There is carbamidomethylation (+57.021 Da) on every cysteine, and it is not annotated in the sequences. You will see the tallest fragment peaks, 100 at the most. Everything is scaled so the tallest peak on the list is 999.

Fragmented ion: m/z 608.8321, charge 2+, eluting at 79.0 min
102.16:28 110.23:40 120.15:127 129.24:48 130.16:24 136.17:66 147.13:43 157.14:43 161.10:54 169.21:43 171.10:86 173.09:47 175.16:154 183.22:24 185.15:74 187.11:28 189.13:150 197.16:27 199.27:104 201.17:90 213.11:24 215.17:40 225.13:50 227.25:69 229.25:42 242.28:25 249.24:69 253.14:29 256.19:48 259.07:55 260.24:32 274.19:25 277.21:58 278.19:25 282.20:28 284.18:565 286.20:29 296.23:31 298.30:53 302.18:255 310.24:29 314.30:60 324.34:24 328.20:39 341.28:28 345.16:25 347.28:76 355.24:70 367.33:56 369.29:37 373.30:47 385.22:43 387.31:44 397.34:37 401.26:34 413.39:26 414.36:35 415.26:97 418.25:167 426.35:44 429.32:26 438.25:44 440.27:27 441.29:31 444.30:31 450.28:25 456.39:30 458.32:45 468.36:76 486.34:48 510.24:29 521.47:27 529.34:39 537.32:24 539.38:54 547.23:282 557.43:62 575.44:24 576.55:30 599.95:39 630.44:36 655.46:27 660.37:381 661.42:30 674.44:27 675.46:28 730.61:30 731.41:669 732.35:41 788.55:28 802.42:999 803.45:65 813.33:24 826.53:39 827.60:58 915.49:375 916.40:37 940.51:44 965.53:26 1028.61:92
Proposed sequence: TSLLAAIEAGDR
ID confidence: secure
Other possibilities: none in contention
Mods: none; Calculated mass: 1215.6459 Da; Share of listed intensity explained: 63%; Bonds covered: 9 of 11; Observed mass: 1215.650 Da
Marked peaks: 157.14 is y1-H2O+; 161.10 is a2+; 171.10 is b2-H2O+; 175.16 is y1+; 189.13 is b2+; 274.19 is a3+; 284.18 is b3-H2O+; 302.18 is b3+; 347.28 is y3+; 387.31 is a4+; 397.34 is b4-H2O+; 401.26 is y4-NH3+; 415.26 is b4+; 418.25 is y4+; 468.36 is b5-H2O+; 486.34 is b5+; 539.38 is b6-H2O+; 547.23 is y5+; 557.43 is b6+; 660.37 is y6+; 661.42 is y6+ 13C; 731.41 is y7+; 732.35 is y7+ 13C; 802.42 is y8+; 803.45 is y8+ 13C; 915.49 is y9+; 916.40 is y9+ 13C; 1028.61 is y10+

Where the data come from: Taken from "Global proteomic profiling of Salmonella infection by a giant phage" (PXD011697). The sample was taken from Salmonella phage SPN3US. Sample conditions: material: cells; medium: M9CA medium with glucose. The enzyme used for digestion was trypsin. Measured on Orbitrap Fusion Lumos. Fragment m/z values are accurate only to about 0.5.